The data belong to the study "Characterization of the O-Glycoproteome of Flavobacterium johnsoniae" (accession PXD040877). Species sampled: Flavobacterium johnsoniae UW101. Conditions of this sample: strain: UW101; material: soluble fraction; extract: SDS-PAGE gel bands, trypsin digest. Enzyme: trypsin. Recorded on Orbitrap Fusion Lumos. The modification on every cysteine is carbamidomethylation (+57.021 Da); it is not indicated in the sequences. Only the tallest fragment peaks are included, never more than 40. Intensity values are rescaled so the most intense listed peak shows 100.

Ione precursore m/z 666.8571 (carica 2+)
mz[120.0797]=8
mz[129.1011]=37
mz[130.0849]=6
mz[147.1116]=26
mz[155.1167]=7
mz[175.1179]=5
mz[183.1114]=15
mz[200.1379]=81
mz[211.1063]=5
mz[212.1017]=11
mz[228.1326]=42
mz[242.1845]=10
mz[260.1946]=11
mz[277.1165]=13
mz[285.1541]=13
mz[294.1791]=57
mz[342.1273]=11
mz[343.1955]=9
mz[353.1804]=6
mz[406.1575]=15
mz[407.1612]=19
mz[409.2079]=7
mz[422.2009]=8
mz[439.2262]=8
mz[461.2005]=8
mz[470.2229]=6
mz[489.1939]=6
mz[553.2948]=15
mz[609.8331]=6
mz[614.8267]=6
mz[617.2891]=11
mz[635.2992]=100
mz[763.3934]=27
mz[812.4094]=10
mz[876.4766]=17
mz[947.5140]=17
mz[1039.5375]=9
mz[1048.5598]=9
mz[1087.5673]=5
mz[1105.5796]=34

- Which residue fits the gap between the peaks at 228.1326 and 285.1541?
  Here the gap is 57.0215, a match for glycine (G) with its residue mass of 57.0215.

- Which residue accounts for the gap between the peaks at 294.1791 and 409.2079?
  The residue matching the gap of 115.0288 is aspartate (D), residue mass 115.0269.

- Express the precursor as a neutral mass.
  1331.700 Da, where the mass equals 2 times (m/z − 1.00728).

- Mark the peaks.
  y5 (635.2992) | a2 (200.1379) | y2 (294.1791) | b2 (228.1326) | y1-H2O (129.1011) | y10 (1105.5796) | y6 (763.3934) | y1 (147.1116) | y8 (947.5140) | y7 (876.4766) | y10++ (553.2948) | b3 (285.1541) | y5-H2O (617.2891) | internal PED (342.1273) | internal LK (242.1845) | b10 (1039.5375) | y9 (1048.5598) | internal LGTA (343.1955) | b5-H2O (439.2262) | immonium F (120.0797) | y3 (409.2079) | y1-NH3 (130.0849) | internal KPED (470.2229) | internal PEDF (489.1939) | y11++ (609.8331) | y10-H2O (1087.5673) | b2-NH3 (211.1063)

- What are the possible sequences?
  NLGTALKPEDFK (0.99)

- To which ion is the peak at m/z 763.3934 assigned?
  What appears at m/z 763.3934 is y6, namely the last 6 residues (KPEDFK), charge 1+.